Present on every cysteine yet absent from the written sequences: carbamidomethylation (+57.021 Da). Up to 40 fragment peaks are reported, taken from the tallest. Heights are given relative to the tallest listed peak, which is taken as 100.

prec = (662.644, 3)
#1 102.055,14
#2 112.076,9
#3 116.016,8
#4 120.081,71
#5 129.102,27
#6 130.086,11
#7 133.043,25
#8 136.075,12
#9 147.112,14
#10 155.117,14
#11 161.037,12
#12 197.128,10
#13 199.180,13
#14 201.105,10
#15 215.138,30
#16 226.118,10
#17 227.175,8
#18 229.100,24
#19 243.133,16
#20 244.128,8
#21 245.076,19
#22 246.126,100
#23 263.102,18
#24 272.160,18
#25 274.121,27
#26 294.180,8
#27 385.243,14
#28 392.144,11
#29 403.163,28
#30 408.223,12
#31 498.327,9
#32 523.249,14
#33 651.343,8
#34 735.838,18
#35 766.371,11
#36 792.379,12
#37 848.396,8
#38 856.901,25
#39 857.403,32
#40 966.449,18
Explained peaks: {"y1": 147.112, "y2": 294.180, "y3": 408.223, "y4": 523.249, "y5": 651.343, "y6": 766.371, "y8": 966.449, "y12++": 735.838, "y13++": 792.379, "y14++": 856.901, "b2": 274.121, "b3": 403.163, "y1-H2O": 129.102, "y1-NH3": 130.086, "y14-NH3++": 848.396, "a1": 133.043, "a2": 246.126, "internal-LE-CO": 215.138, "internal-LE": 243.133, "internal-DK": 244.128, "internal-DE": 245.076, "internal-FD": 263.102, "internal-FDE": 392.144, "imm. E": 102.055, "imm. F": 120.081, "y14++ isotope": 857.403}
Matches:
1. CLELFDEIAEDKDNFK (99%)
Theoretical neutral mass: 1984.9088 Da
Matched intensity: 78%
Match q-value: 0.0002
Protein: Heat shock protein 90 (bma-hsp-90, A0A0H5S7Y7)
Protein positions: 402-417

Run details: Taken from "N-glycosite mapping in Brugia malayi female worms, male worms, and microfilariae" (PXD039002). Sample source (organism): Brugia malayi. Proteins were subjected to digestion with trypsin. MS/MS on Q Exactive, fragmentation by HCD.